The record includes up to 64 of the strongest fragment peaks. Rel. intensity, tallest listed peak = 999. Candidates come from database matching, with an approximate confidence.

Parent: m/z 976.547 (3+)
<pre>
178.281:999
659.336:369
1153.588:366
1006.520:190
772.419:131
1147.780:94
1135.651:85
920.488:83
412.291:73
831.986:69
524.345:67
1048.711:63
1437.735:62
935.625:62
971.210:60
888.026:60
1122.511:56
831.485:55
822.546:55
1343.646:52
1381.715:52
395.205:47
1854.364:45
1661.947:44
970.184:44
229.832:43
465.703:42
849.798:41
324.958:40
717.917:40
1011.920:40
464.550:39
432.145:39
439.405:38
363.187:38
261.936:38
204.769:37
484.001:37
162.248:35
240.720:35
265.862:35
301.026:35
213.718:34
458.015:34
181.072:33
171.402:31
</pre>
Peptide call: KLGIPLTVILVNNDGGGIFSFLPQASEK (highly likely, 90%)
PTMs: none
Molecular formula: C135H219N33O39
Explained intensity: 44%
Bond coverage: 12 of 27
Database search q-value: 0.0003
From protein: 2-succinyl-5-enolpyruvyl-6-hydroxy-3-cyclohexene-1-carboxylate synthase (menD, P23970)
Order not fixed by the main ion series: K1-I4, P5-V8, N12-D14, S20-F21, P23-A25, S26-K28
Peaks accounted for:
363.187,y_3
412.291,b_4
524.345,internal-PLTVI
659.336,y_6
772.419,y_7
822.546,b_8
831.485,b_17++
831.986,b_17++ iso1
888.026,b_18++
935.625,b_9
1006.520,y_9
1048.711,b_10
1147.780,b_11
1153.588,y_10
1437.735,y_14
1661.947,b_17

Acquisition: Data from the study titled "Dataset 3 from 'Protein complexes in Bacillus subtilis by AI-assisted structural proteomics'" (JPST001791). Sample: Bacillus subtilis subsp. subtilis str. 168. Recorded for this sample: strain: 168; material: cells, soluble proteome; treatment: in-cell crosslinking with DSSO; extract: crosslinked peptides enriched by cation exchange and size exclusion chromatography. Digested with trypsin. Instrument of acquisition: Orbitrap Fusion Lumos.